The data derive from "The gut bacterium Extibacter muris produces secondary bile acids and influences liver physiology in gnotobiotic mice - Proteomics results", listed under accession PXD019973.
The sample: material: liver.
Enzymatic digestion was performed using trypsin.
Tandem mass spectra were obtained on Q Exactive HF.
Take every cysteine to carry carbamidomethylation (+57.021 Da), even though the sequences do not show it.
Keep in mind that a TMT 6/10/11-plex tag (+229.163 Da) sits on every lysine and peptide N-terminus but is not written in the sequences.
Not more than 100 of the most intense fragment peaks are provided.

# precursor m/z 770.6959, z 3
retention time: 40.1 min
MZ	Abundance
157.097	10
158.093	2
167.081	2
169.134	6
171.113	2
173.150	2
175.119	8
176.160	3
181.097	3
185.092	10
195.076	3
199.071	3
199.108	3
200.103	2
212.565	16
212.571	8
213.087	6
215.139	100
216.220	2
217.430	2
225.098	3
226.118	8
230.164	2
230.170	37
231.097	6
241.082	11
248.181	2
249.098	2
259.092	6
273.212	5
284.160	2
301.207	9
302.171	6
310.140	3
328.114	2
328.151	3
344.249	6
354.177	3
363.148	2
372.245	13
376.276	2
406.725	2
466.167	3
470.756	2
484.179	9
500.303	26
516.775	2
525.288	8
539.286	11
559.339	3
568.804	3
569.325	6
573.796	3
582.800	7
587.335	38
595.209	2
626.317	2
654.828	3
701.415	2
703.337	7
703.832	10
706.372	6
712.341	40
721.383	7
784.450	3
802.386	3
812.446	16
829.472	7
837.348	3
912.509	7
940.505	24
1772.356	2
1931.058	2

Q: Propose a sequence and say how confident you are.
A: AAQSPQQHSSGDPTEEESPV
Assignment confidence: 99%

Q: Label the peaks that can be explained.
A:
| m/z | ion |
|---|---|
| 157.097 | internal SP-CO |
| 167.081 | internal SP-H2O |
| 171.113 | internal PT-CO |
| 181.097 | internal PT-H2O |
| 185.092 | internal SP |
| 199.108 | internal PT |
| 200.103 | internal AQ |
| 213.087 | internal DP |
| 215.139 | y2 |
| 225.098 | internal HS |
| 226.118 | internal PQ |
| 230.170 | cleaved tag |
| 231.097 | internal TE |
| 241.082 | internal EE-H2O |
| 259.092 | internal EE |
| 273.212 | a1 |
| 284.160 | y3-H2O |
| 301.207 | b1 |
| 302.171 | y3 |
| 310.140 | internal PTE-H2O |
| 328.151 | internal PTE |
| 344.249 | a2 |
| 354.177 | internal PQQ |
| 372.245 | b2 |
| 500.303 | b3 |
| 539.286 | b8²⁺ |
| 559.339 | a4 |
| 569.325 | b4-H2O |
| 573.796 | b9-H2O²⁺ |
| 582.800 | b9²⁺ |
| 587.335 | b4 |
| 626.317 | b10²⁺ |
| 654.828 | b11²⁺ |
| 703.337 | b12-H2O²⁺ |
| 703.832 | b12-NH3²⁺ |
| 712.341 | b12²⁺ |
| 784.450 | a6 |
| 802.386 | b14-H2O²⁺ |
| 812.446 | b6 |
| 912.509 | a7 |
| 940.505 | b7 |

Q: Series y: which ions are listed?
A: y2 and y3.

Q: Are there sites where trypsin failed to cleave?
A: None were missed.

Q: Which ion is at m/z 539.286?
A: You are looking at b8²⁺ at m/z 539.286, which corresponds to the first 8 residues (AAQSPQQH), charge 2+.